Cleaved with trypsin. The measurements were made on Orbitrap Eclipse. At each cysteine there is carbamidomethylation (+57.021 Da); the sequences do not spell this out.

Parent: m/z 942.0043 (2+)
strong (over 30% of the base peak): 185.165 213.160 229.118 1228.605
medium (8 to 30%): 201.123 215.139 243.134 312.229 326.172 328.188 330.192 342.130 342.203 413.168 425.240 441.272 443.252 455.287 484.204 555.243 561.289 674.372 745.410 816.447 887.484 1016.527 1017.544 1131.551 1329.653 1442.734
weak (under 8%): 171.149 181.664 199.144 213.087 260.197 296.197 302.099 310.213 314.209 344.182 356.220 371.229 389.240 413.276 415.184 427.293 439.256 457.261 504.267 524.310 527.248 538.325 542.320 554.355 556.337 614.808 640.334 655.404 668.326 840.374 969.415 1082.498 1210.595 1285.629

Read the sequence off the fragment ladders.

In neutral form, the 2+ precursor at m/z 942.0043 has a mass of 1881.994 Da.

y series, reading in from the C-terminus, initial value water plus a proton (19.018):
y2 260.197: +241.179 = maybe K + L/I; order not shown
y3 389.240: +129.043 = E
y4 504.267: +115.027 = D
y5 561.289: +57.022 = G
y6 674.372: +113.083 = L/I
y7 745.410: +71.038 = A
y8 816.447: +71.037 = A
y9 887.484: +71.037 = A
y10 1016.527: +129.043 = E
y11 1131.551: +115.024 = D
y12 1228.605: +97.054 = P
y13 1329.653: +101.048 = T
y14 1442.734: +113.081 = L/I
The last y ion falls 440.27 short of MH+, which corresponds to unidentified residues

b ladder (N-terminus first), start = proton (1.007):
b2 213.160: +212.153 = maybe L/I + V; order not shown
b3 312.229: +99.069 = V
b4 441.272: +129.043 = E
b5 554.355: +113.083 = L/I
b6 655.404: +101.049 = T

Together the steps give [212.153 Da]VELTPDEAAALGDE[241.179 Da], with each open stretch written as its mass. Each L may be isoleucine.

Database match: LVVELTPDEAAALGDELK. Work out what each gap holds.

212.153 Da is LV, whose residues add up to 212.152.
241.179 Da is LK, whose residues add up to 241.179.
The peptide's calculated mass is 1881.994 Da.

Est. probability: 0.99
Peaks accounted for:
- y12, 1228.605
- b2, 213.160
- a2, 185.165
- int(VE), 229.118
- y5, 561.289
- b4, 441.272
- int(VEL), 342.203
- y13, 1329.653
- y6, 674.372
- y7, 745.410
- b3, 312.229
- y8, 816.447
- int(LT), 215.139
- int(PDEAAA), 555.243
- y10, 1016.527
- int(PDE), 342.130
- y9, 887.484
- int(PDEA), 413.168
- int(ELT-H2O), 326.172
- int(VVE), 328.188
- int(VELT), 443.252
- int(PDEAA), 484.204
- int(VE-CO), 201.123
- int(EL), 243.134
- y11, 1131.551
- y14, 1442.734
- a4, 413.276
- int(PD), 213.087
- y2, 260.197
- int(ELT), 344.182
- int(VV), 199.144
- y4, 504.267
- b5, 554.355
- y3-H2O, 371.229
- int(LGDE), 415.184
- int(VV-CO), 171.149
- y12^2, 614.808
- y12-H2O, 1210.595
- y3, 389.240
- int(GDE), 302.099
- b6, 655.404